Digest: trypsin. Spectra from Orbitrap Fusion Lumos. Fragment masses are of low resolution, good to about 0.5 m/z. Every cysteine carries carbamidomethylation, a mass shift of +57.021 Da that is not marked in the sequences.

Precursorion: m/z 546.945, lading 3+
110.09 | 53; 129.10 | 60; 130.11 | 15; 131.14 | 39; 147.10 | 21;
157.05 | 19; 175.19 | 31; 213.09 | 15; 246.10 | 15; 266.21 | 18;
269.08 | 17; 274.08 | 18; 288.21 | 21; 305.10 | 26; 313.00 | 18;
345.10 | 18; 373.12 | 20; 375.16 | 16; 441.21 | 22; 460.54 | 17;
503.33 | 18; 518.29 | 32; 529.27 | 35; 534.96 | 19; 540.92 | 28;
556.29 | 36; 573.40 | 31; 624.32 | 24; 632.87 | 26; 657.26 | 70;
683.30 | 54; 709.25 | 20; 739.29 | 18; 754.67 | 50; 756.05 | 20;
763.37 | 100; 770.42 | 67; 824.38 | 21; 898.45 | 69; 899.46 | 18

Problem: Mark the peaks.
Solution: y1 at 175.19, y2 at 288.21, y3^2+ at 213.09, y4 at 556.29, y5 at 657.26, y6 at 770.42, y7 at 898.45, y8^2+ at 518.29, y10^2+ at 632.87, y11^2+ at 683.30, y12^2+ at 763.37, b2 at 274.08, b3 at 375.16, y1-H2O at 157.05, a2 at 246.10, y10-NH3^2+ or y10-H2O^2+ at 624.32, precursor-H2O^3+ at 540.92, imm. H at 110.09, y7 M+1 at 899.46

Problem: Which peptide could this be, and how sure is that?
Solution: ICTTQHQLTMHIR
Certainty: almost certain, 99%